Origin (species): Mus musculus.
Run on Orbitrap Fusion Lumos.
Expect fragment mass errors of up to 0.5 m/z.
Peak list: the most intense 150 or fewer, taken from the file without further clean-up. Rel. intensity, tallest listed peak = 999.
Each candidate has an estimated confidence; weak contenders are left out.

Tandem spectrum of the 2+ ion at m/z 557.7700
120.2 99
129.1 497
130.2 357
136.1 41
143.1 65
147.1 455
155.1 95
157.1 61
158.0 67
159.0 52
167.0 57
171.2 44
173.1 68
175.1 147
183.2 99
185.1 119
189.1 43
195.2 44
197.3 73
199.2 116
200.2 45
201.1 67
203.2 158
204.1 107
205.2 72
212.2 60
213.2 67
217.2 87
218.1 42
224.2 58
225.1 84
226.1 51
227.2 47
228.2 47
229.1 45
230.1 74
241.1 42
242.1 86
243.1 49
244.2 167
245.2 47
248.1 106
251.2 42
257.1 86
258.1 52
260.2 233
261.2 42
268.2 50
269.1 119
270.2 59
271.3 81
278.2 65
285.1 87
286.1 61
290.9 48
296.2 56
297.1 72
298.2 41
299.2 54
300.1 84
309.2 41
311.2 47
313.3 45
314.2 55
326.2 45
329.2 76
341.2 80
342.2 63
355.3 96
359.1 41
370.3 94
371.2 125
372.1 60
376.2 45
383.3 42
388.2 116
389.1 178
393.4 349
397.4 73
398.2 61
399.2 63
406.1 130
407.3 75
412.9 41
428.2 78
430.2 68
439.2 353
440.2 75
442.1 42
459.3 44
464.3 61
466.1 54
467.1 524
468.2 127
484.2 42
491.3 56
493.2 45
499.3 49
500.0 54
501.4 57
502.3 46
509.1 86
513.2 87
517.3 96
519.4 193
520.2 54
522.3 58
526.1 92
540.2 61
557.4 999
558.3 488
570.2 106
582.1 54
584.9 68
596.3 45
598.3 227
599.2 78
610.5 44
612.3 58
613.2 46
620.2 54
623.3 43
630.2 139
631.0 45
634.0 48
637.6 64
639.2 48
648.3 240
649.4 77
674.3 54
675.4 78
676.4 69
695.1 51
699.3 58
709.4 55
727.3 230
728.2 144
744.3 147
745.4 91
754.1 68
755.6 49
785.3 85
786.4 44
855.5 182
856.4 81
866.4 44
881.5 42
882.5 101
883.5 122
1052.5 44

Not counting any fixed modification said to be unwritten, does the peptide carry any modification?
Yes, it carries ammonia loss on the N-terminus.

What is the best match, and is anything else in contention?
(-17.03)-QAFHMEQLK
ID confidence: 0.99

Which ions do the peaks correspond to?
* 467.1 = b4
* 129.1 = y1-18
* 147.1 = y1
* 393.4 = y6(2+)
* 648.3 = y5
* 260.2 = y2
* 727.3 = b6
* 598.3 = b5
* 855.5 = b7
* 468.2 = b4 iso1
* 371.2 = y3-17
* 388.2 = y3
* 517.3 = y4
* 155.1 = a2
* 370.3 = y3-18
* 242.1 = y2-18
* 785.3 = y6
* 856.4 = b7 iso1
* 599.2 = b5 iso1
* 649.4 = y5 iso1
* 786.4 = y6 iso1

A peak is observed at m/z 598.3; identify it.
The peak at m/z 598.3 is b5: the first 5 residues (QAFHM), charge 1+.

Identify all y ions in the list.
y1, y2, y3, y4, y5 and y6.

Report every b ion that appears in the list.
b4, b5, b6 and b7.

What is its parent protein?
SWI/SNF complex subunit SMARCC2 (Smarcc2, Q6PDG5), residues 932 to 940.